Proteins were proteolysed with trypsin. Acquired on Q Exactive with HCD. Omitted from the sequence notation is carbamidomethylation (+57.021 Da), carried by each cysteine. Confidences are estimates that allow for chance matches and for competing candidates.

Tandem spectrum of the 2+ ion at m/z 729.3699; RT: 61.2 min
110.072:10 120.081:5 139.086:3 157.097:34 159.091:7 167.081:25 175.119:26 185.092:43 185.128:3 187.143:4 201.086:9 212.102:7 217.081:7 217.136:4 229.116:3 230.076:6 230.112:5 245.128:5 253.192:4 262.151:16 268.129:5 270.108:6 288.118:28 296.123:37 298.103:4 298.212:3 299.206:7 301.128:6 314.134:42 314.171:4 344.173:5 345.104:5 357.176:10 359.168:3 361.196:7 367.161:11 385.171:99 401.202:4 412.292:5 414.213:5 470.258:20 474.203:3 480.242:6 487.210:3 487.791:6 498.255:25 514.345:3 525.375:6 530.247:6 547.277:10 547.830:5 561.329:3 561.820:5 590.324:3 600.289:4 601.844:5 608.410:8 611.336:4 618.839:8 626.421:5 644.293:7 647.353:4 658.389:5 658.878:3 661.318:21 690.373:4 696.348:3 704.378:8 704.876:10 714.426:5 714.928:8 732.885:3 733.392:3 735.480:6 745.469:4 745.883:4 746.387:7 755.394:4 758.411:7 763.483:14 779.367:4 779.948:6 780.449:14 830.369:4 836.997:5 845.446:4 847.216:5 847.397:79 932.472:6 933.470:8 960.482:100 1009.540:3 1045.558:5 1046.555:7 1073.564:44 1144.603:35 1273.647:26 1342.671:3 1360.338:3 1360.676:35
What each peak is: 175.12 (y1+ +R); 361.20 (y2+ +W); 547.28 (y3+ +W); 661.32 (y4+ +N); 847.40 (y5+ +W); 960.48 (y6+ +I); 1073.56 (y7+ +I); 1144.60 (y8+ +A); 1273.65 (y9+ +E); 1360.68 (y10+ +S); 185.09 (b2+ +PS); 314.13 (b3+ +E); 385.17 (b4+ +A); 498.26 (b5+ +I); 611.34 (b6+ +I); 344.17 (y2-NH3+); 530.25 (y3-NH3+); 644.29 (y4-NH3+); 830.37 (y5-NH3+); 1342.67 (y10-H2O+); 167.08 (b2-H2O+); 296.12 (b3-H2O+); 367.16 (b4-H2O+); 480.24 (b5-H2O+); 157.10 (a2+); 357.18 (a4+); 470.26 (a5+); 185.13 (AI internal); 201.09 (EA internal); 217.08 (SE internal); 270.11 (SEA-H2O internal); 288.12 (SEA internal); 298.21 (AII internal); 301.13 (WN internal); 314.17 (EAI internal); 401.20 (SEAI internal); 414.21 (IWN internal); 487.21 (WNW internal); 600.29 (IWNW internal); 159.09 (Imm-W)
Candidate: PSEAIIWNWWR (prob. 99%)
Modifications: none | Calculated monoisotopic mass: 1456.7252 Da | Intensity explained: 72% | Observed mass: 1456.725 Da